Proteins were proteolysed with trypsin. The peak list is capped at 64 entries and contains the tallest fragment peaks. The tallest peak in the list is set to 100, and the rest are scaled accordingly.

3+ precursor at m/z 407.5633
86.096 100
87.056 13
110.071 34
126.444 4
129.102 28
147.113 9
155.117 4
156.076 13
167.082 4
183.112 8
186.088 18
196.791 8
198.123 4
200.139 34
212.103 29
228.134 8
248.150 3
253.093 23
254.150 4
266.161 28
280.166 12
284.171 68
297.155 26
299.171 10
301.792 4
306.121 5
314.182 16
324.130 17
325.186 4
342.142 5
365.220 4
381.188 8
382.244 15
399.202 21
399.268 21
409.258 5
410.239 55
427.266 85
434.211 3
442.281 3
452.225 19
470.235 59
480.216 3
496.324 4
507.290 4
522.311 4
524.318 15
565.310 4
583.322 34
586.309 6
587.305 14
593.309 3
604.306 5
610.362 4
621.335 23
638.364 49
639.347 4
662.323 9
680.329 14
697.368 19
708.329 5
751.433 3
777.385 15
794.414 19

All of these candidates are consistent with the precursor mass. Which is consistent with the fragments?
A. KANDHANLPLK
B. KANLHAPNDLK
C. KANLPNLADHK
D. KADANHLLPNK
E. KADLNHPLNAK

C, KANLPNLADHK. b and y ion matches: 3 for A, 6 for B, 13 for C, 2 for D and 2 for E.

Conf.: firm
Labelled peaks: imm L/I 86.096 | b4 427.266 | y2 284.171 | y4 470.235 | b4-NH3 410.239 | b6 638.364 | y5 583.322 | imm H 110.071 | b2 200.139 | internal-PN 212.103 | y2-H2O 266.161 | y1-H2O 129.102 | b3-NH3 297.155 | b6-NH3 621.335 | internal-DH 253.093 | y3 399.202 | y7 794.414 | y6 697.368 | y4-H2O 452.225 | internal-AN 186.088 | internal-ADH 324.130 | b3 314.182 | y7-NH3 777.385 | b5 524.318 | y6-NH3 680.329 | imm N 87.056 | internal-ANL 299.171 | y1 147.113 | b2-NH3 183.112 | internal-NL 228.134 | y3-H2O 381.188 | b4-H2O 409.258 | y5-H2O 565.310 | b5-NH3 507.290 | a5 496.324 | b5-NH3++ 254.150 | internal-NLP 325.186 | b7 751.433